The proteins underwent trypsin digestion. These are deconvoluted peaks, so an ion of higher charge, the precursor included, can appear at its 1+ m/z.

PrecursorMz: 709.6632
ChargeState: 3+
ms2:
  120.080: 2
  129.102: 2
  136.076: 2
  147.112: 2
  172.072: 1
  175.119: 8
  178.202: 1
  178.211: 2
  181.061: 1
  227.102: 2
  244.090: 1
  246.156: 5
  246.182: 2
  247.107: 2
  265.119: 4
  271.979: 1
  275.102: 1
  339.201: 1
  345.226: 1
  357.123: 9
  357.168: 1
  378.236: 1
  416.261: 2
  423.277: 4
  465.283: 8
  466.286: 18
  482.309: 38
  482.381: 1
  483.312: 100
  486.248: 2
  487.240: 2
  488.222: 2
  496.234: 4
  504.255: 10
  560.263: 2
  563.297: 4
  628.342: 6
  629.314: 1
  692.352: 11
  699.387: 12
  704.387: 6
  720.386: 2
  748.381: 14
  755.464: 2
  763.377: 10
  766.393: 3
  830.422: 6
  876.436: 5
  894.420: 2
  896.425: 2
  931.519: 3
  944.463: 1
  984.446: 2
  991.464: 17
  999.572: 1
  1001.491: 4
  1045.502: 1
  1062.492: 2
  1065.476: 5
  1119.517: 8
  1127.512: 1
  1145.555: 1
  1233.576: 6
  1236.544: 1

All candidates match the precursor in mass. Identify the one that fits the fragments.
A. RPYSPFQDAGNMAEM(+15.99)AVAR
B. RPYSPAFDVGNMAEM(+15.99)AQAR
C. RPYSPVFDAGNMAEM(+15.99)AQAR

A
b and y ions matched: 17 for A, 3 for B and 3 for C.

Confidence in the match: very high
Interpreted peaks: 991.464 -> b8; 748.381 -> b6; 504.255 -> b4; 763.377 -> y7; 175.119 -> y1; 1119.517 -> b10; 1233.576 -> b11; 830.422 -> y8-CH4SO; 628.342 -> y6-CH4SO; 876.436 -> b7; 246.156 -> y2; 1065.476 -> y10; 563.297 -> y5; 496.234 -> b8(2+); 1062.492 -> b9; 416.261 -> y4; 136.076 -> Y immonium; 486.248 -> b4-H2O; 720.386 -> a6; 894.420 -> y8; 120.080 -> F immonium; 560.263 -> b10(2+); 944.463 -> y9-CH4SO; 345.226 -> y3